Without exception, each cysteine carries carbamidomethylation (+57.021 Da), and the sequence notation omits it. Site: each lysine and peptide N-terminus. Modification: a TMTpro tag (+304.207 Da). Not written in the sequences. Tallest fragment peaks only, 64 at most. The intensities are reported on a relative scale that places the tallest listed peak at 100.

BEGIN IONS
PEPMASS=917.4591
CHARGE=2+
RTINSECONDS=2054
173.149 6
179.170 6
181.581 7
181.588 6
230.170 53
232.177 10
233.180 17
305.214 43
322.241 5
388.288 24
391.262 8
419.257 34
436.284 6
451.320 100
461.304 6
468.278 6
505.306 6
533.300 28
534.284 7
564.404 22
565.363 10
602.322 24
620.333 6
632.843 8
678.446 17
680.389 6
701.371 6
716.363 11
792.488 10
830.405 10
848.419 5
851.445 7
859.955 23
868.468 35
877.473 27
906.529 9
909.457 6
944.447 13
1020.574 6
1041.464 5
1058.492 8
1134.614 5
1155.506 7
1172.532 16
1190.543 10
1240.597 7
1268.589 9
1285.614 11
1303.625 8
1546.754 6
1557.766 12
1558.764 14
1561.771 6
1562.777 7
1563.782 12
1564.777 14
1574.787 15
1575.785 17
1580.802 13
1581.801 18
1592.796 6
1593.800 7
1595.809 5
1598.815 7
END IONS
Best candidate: NNS[Phospho]NNNNNIK
Conf.: high
Modifications: phosphorylation on S3
Calculated monoisotopic mass: 1832.9027 Da
Precursor mass error: +0.5 ppm
Backbone bonds with an ion: 9 of 9
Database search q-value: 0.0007
From protein: Zinc finger protein, putative (PF3D7_1468400, A0A144A3J8)
Location: 386-395
Ion assignments:
* 305.214 = intact tag
* 391.262 = a1
* 419.257 = b1
* 451.320 = y1
* 505.306 = a2
* 533.300 = b2
* 564.404 = y2
* 602.322 = b3-H3PO4
* 678.446 = y3
* 716.363 = b4-H3PO4
* 792.488 = y4
* 830.405 = b5-H3PO4
* 868.468 = precursor-H3PO4 2+
* 906.529 = y5
* 944.447 = b6-H3PO4
* 1020.574 = y6
* 1058.492 = b7-H3PO4
* 1134.614 = y7
* 1172.532 = b8-H3PO4
* 1285.614 = b9-H3PO4

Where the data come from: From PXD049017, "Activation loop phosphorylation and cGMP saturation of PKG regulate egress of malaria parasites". The sample derives from Plasmodium falciparum 3D7. Conditions of this sample: strain: 3D7; material: schizonts; treatment: compound 2 for 2 h then washout for 15 min; extract: phosphopeptides (SMOAC TiO2 and Fe-NTA), high pH reversed-phase fraction; tmt mix: PKG-GFP control, pkg T695A and pkg T695E lines (rapamycin treated), 3 biological x 2 technical replicates; fraction: 4. The digest was prepared with trypsin. The measurements used Orbitrap Eclipse as the mass spectrometer and HCD for fragmentation.